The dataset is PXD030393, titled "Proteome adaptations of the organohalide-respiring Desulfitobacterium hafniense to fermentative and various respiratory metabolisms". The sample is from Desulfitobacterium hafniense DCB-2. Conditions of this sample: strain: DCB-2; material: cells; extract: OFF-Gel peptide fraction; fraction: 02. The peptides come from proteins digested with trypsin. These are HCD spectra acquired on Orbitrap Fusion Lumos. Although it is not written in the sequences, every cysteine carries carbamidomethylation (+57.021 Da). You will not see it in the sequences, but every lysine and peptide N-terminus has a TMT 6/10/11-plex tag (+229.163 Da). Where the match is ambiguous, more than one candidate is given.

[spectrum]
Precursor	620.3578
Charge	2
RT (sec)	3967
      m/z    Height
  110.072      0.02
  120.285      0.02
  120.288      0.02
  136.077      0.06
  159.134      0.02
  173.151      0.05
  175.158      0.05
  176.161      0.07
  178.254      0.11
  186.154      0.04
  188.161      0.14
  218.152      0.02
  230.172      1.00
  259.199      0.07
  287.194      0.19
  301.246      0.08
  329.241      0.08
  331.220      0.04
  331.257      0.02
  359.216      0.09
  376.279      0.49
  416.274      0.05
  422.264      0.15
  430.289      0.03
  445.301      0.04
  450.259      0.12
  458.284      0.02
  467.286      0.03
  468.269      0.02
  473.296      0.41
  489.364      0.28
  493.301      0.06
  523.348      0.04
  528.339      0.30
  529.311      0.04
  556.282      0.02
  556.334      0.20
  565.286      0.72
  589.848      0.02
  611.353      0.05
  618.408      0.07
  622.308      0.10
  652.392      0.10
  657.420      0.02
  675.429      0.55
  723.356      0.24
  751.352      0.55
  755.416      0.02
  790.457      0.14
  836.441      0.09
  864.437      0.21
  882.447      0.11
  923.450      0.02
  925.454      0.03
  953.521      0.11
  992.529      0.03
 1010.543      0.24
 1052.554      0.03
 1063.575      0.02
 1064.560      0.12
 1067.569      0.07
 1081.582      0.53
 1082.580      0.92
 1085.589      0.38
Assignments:
| m/z | ion |
|---|---|
| 376.279 | y1 +K |
| 489.364 | y2 +I |
| 618.408 | y3 +E |
| 675.429 | y4 +G |
| 790.457 | y5 +D |
| 953.521 | y6 +Y |
| 287.194 | b1 +G |
| 450.259 | b2 +Y |
| 565.286 | b3 +D |
| 622.308 | b4 +G |
| 751.352 | b5 +E |
| 864.437 | b6 +I |
| 657.420 | y4-H2O |
| 259.199 | a1 |
| 422.264 | a2 |
| 723.356 | a5 |
| 836.441 | a6 |
| 611.353 | prec-H2O(2+) |
| 136.077 | Y immonium |
| 230.172 | cleaved tag |
Best match: GYDGEIK
Estimated probability: 0.99
Alternatives: -
Mass error: +7.9 ppm; Share of listed intensity explained: 52%; Protein: Cobalt ABC transporter, inner membrane subunit CbiQ (Dhaf_2603, B8FVC1); Protein positions: 219-225; Protein's organism: Desulfitobacterium hafniense